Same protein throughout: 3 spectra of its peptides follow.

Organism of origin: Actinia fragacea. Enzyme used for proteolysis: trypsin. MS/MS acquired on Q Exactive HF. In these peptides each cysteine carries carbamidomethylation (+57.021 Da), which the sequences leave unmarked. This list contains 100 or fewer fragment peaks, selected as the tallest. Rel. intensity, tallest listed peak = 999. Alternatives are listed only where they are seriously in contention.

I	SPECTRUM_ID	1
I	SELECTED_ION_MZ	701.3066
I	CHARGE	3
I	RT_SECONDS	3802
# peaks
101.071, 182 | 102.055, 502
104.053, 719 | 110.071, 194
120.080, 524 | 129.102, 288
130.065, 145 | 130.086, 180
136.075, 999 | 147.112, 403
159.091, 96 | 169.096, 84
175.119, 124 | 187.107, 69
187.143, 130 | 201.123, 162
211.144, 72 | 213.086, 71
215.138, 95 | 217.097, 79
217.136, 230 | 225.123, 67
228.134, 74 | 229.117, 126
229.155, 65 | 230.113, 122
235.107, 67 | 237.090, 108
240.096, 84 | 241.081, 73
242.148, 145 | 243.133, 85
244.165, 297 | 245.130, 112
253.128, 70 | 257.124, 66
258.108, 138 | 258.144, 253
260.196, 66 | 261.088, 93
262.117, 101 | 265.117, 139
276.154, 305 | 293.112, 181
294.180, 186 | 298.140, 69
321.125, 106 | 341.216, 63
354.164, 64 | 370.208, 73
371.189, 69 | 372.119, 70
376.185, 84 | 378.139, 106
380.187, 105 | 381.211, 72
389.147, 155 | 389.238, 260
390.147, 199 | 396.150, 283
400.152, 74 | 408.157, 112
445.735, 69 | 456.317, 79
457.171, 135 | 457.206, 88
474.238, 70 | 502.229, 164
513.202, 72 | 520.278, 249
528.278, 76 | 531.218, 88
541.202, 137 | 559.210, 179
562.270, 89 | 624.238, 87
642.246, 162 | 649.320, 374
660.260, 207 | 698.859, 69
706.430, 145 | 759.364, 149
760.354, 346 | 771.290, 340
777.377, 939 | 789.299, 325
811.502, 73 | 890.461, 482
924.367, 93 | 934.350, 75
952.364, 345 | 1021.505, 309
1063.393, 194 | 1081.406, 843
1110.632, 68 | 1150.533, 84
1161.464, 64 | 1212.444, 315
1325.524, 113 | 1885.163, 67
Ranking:
1. EEHYTEYEMIQEMIEK (99%)
Peak assignments: 101.071 imm. Q | 102.055 a1 | 104.053 imm. M | 110.071 imm. H | 129.102 y1-H2O | 130.086 y1-NH3 | 136.075 imm. Y | 147.112 y1 | 215.138 internal-IE-CO | 217.136 internal-MI-CO | 225.123 internal-IE-H2O | 230.113 internal-QE-CO | 240.096 internal-QE-H2O | 241.081 b2-H2O | 242.148 internal-IQ | 243.133 internal-IE | 245.130 internal-MI | 258.108 internal-QE | 258.144 y2-H2O | 261.088 internal-EM | 265.117 internal-YT | 276.154 y2 | 293.112 internal-EY | 371.189 internal-IQE | 378.139 b3-H2O | 380.187 y6-H2O 2+ | 389.147 internal-QEM | 389.238 y3 | 396.150 b3 | 445.735 y7 2+ | 502.229 internal-EMIQ | 520.278 y4 | 531.218 a4 | 541.202 b8 2+ | 559.210 b4 | 642.246 b5-H2O | 649.320 y5 | 660.260 b5 | 759.364 y6-H2O | 760.354 y6-NH3 | 771.290 b6-H2O | 777.377 y6 | 789.299 b6 | 890.461 y7 | 924.367 a7 | 934.350 b7-H2O | 952.364 b7 | 1021.505 y8 | 1063.393 b8-H2O | 1081.406 b8 | 1150.533 y9 | 1212.444 b9 | 1325.524 b10

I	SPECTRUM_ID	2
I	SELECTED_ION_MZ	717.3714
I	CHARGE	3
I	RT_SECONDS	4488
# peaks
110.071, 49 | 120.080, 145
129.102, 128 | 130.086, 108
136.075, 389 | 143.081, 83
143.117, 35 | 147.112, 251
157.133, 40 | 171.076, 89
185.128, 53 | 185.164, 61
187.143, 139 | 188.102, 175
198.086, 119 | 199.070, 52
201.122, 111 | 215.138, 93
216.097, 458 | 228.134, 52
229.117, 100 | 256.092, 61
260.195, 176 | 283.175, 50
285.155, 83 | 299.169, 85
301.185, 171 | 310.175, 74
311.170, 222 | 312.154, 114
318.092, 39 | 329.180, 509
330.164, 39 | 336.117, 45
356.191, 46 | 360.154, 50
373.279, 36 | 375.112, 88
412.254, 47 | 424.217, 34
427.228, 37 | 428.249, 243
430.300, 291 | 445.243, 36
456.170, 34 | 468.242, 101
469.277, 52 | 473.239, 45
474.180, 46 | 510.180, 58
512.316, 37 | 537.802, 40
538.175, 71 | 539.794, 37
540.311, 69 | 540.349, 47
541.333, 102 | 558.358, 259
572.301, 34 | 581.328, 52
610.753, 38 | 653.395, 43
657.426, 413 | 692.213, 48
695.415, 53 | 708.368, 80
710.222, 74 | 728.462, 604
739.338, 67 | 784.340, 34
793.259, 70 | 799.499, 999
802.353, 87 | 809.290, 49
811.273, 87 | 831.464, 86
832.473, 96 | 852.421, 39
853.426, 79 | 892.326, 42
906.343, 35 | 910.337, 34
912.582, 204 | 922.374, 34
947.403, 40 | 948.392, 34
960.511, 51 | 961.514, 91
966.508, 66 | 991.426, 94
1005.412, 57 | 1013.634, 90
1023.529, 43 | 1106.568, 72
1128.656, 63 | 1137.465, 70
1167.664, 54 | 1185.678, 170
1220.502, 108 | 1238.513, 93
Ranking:
1. NTLVGSDDYGDTLAAVQGLLK (99%)
Peak assignments: 129.102 y1-H2O | 130.086 y1-NH3 | 136.075 imm. Y | 143.081 internal-AA | 147.112 y1 | 157.133 internal-LA-CO | 185.128 internal-LA | 187.143 y3 2+ | 188.102 a2 | 198.086 b2-H2O | 199.070 b2-NH3 | 215.138 internal-TL | 216.097 b2 | 228.134 internal-VQ | 260.195 y2 | 285.155 internal-VQG | 299.169 internal-AVQ | 301.185 a3 | 311.170 b3-H2O | 312.154 b3-NH3 | 318.092 internal-SDD | 329.180 b3 | 330.164 internal-DTL | 336.117 internal-DYG | 356.191 internal-AVQG | 373.279 y3 | 375.112 internal-GSDD | 412.254 internal-QGLL | 428.249 b4 | 430.300 y4 | 468.242 b5-NH3 | 541.333 y5-NH3 | 558.358 y5 | 572.301 b6 | 657.426 y6 | 728.462 y7 | 784.340 b8-H2O | 799.499 y8 | 802.353 b8 | 912.582 y9 | 947.403 b9-H2O | 948.392 b9-NH3 | 1005.412 b10-NH3 | 1013.634 y10 | 1128.656 y11 | 1137.465 b11 | 1167.664 y12-H2O | 1185.678 y12 | 1220.502 b12-H2O | 1238.513 b12

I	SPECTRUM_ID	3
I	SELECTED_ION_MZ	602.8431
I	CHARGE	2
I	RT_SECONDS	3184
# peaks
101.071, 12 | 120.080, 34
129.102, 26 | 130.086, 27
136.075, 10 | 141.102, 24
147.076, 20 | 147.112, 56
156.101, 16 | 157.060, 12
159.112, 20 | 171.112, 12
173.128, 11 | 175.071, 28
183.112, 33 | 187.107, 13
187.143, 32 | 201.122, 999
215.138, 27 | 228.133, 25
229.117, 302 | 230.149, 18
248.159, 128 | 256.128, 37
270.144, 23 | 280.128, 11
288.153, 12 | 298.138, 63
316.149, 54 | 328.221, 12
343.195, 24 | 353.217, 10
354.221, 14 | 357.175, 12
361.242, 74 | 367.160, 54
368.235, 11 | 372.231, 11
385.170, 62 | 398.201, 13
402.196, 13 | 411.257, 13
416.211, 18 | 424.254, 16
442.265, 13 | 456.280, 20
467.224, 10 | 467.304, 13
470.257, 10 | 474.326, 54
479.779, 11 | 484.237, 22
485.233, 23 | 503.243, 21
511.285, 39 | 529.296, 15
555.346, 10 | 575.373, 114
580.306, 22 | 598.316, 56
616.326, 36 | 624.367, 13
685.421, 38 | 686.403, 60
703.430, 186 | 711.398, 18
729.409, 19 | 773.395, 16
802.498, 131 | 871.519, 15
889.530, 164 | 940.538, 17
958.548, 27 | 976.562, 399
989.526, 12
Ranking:
1. DLSSVQTLITK (99%)
Peak assignments: 101.071 imm. Q | 129.102 y1-H2O | 130.086 y1-NH3 | 147.076 internal-SS-CO | 147.112 y1 | 157.060 internal-SS-H2O | 159.112 internal-SV-CO | 175.071 internal-SS | 187.107 internal-SV | 187.143 internal-TL-CO | 201.122 a2 | 215.138 internal-TL | 228.133 internal-VQ | 229.117 b2 | 230.149 y2-H2O | 248.159 y2 | 288.153 a3 | 298.138 b3-H2O | 316.149 b3 | 328.221 internal-TLI | 343.195 internal-QTL | 361.242 y3 | 385.170 b4-H2O | 402.196 internal-SSVQ | 416.211 internal-SVQT | 442.265 internal-VQTL | 456.280 internal-QTLI | 474.326 y4 | 479.779 y9-H2O 2+ | 484.237 b5-H2O | 575.373 y5 | 685.421 y6-H2O | 686.403 y6-NH3 | 703.430 y6 | 802.498 y7 | 871.519 y8-H2O | 889.530 y8 | 958.548 y9-H2O | 976.562 y9

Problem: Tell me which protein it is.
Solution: Spectrin alpha chain, non-erythrocytic 1-like (LOC116308157, A0A6P8J9G7, Actinia tenebrosa).